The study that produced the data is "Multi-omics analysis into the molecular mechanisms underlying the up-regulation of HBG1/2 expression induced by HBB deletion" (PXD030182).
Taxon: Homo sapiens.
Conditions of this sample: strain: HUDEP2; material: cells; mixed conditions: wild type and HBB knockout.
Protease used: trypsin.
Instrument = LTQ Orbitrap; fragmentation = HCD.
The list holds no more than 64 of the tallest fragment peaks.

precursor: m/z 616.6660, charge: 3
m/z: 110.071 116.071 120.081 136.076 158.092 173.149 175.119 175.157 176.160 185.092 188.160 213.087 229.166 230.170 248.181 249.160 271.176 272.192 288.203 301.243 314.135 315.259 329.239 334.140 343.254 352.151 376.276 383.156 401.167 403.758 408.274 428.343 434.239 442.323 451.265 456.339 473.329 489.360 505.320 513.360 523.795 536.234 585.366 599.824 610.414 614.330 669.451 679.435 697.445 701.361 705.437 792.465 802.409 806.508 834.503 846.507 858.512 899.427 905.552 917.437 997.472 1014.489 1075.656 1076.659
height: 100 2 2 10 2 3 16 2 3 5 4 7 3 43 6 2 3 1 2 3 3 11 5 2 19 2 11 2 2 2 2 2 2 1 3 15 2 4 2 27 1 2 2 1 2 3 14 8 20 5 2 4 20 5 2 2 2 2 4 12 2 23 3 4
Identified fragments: 110.07 immonium H, 136.08 immonium Y, 158.09 y1-NH3, 175.12 y1, 185.09 int. PS, 213.09 int. PD, 230.17 cleaved tag, 271.18 y2-NH3, 288.20 y2, 314.14 int. PDT, 315.26 a1, 334.14 int. TSY-H2O, 343.25 b1, 352.15 int. TSY, 401.17 int. PDTS, 428.34 a2, 434.24 y3-NH3, 451.27 y3, 456.34 b2, 513.36 b3, 523.80 b8++, 610.41 b4, 614.33 y4, 669.45 a5, 679.44 b5-H2O, 697.45 b5, 701.36 y5, 802.41 y6, 806.51 a6, 834.50 b6, 899.43 y7-H2O, 917.44 y7, 997.47 y8-NH3, 1014.49 y8
Rank 1: [TMT6plex]-ILGPSHPDTSYYIR 0.99
Mods: a TMT 6/10/11-plex tag on the N-terminus
Elemental formula: C82[13C]4H131N20[15N]O24
Calculated monoisotopic mass: 1846.9780 Da
Mass error: -1.0 ppm
Backbone bonds with an ion: 13 of 13
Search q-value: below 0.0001
Observed mass: 1846.976 Da